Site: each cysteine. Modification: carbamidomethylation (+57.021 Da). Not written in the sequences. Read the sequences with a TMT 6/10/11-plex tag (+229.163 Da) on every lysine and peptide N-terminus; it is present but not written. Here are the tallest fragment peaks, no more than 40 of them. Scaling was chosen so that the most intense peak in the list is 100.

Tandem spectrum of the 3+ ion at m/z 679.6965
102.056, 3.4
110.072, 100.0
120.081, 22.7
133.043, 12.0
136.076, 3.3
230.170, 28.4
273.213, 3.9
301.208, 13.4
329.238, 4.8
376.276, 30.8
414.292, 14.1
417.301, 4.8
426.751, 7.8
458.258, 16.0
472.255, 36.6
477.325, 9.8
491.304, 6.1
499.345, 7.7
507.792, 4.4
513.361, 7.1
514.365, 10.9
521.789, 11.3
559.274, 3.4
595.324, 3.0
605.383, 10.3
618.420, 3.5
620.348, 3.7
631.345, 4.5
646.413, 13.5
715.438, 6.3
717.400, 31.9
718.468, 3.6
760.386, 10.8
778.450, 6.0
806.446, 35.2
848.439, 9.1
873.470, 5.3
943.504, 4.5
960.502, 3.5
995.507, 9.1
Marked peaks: {"imm H": 110.072, "b6^2": 472.255, "b5": 806.446, "y4": 717.400, "y1": 376.276, "tag ion": 230.170, "imm F": 120.081, "b4": 646.413, "imm C(cam)": 133.043, "b7^2": 521.789, "y5": 848.439, "y6": 995.507, "b3": 499.345, "y2": 491.304, "a5": 778.450, "b1": 329.238, "b6": 943.504, "y3": 620.348, "a4": 618.420, "imm E": 102.056, "b8^2": 595.324}
ID: VLGFCHVFMPEDK
Est. probability: 0.99
Modifications: only the fixed ones; Chemical formula: C88[13C]8H147N19[15N]2O23S2; Calculated mass: 2036.0629 Da

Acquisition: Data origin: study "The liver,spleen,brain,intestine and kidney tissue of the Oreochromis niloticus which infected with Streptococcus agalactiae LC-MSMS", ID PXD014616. Biological source: Oreochromis niloticus niloticus. Sample conditions: fraction: 5. Proteolysis was carried out with trypsin. Peptides were fragmented with HCD and the spectra were recorded on Q Exactive.